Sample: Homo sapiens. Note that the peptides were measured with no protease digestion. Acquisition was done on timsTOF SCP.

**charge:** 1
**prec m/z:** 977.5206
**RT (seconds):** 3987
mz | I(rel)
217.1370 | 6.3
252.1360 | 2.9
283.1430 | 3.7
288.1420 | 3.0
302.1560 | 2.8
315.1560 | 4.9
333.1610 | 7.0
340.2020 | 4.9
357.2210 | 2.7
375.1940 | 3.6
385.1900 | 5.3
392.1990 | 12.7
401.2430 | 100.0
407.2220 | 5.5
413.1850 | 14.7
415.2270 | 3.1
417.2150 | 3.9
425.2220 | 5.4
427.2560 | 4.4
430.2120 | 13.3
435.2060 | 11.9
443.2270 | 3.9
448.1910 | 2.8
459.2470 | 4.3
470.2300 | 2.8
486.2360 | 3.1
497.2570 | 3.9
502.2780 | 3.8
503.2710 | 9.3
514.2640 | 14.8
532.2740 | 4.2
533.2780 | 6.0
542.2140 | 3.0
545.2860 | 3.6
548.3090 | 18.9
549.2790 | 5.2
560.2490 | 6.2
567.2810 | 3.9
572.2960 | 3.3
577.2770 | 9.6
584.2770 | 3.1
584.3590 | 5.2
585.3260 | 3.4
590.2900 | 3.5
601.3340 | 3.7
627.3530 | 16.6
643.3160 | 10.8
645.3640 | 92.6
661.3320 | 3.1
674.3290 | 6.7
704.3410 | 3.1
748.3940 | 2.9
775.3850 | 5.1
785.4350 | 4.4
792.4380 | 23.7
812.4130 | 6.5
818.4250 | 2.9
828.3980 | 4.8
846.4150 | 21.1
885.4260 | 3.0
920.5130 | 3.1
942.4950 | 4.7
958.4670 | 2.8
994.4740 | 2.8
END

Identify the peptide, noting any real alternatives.
GQFPFPTAL
Reliability: confident, 99%

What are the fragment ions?
401.2430 y4, 548.3090 y5, 645.3640 y6, 792.4380 y7, 920.5130 y8, 333.1610 b3, 430.2120 b4, 577.2770 b5, 674.3290 b6, 775.3850 b7, 846.4150 b8, 627.3530 y6-H2O, 413.1850 b4-NH3, 560.2490 b5-NH3, 828.3980 b8-H2O, 549.2790 a5, 818.4250 a8, 392.1990 internal FPF, 417.2150 internal FPTA, 443.2270 internal PFPT, 514.2640 internal PFPTA

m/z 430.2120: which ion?
At m/z 430.2120: b4, corresponding to the first 4 residues (GQFP), charge 1+.